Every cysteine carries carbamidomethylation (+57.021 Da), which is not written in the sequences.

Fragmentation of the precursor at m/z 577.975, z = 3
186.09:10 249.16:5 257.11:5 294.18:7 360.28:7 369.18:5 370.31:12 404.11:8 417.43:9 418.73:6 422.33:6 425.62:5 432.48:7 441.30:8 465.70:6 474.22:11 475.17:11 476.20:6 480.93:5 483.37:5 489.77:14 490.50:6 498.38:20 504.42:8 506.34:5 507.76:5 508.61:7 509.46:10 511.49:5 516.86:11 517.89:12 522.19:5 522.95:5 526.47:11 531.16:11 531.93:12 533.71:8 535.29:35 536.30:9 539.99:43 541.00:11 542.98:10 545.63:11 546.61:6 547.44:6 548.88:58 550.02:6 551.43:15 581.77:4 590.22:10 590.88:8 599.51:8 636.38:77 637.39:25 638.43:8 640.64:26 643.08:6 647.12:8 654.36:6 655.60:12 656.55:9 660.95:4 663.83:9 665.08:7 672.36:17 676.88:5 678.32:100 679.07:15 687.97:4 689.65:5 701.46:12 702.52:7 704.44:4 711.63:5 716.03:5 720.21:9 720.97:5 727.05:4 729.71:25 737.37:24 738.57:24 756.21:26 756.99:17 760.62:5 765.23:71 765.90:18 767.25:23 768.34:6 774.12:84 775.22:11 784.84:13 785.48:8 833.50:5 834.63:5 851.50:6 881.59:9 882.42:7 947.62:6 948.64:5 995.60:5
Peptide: GQAFHILNNTTIQFK - 99%
Modified residues: none | Chemical formula: C79H122N22O22 | Monoisotopic mass: 1730.9104 Da | Intensity explained: 38% | Bonds covered: 10 of 14 | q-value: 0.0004
Annotation: 774.12: y13^2, 636.38: y5, 548.88: b10^2, 539.99: y9^2, 535.29: y4, 637.39: y5 isotope, 738.57: y12^2, 737.37: y6, 767.25: b7, 498.38: b9^2, 186.09: b2, 720.21: b13^2 or y6-NH3, 881.59: b8, 536.30: y4 isotope, 441.30: b8^2, 294.18: y2, 851.50: y7, 422.33: y3, 768.34: b7 isotope, 654.36: b6, 995.60: b9, 483.37: y8^2, 257.11: b3

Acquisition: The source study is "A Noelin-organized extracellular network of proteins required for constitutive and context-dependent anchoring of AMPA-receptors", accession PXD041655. Species in the dataset: Mus musculus and Rattus norvegicus. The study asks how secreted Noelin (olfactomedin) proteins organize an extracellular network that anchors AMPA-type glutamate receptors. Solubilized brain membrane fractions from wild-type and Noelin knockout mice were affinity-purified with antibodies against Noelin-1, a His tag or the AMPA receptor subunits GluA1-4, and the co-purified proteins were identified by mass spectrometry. Recorded for this sample: method: Orbitrap Elite, nanoLC-MS/MS, CID top-10, positive; genotype: wild type; treatment: affinity purification with anti-His-tag antibody. For digestion, trypsin was used. The method of fragmentation was CID. Expect fragment mass errors of up to 0.5 m/z.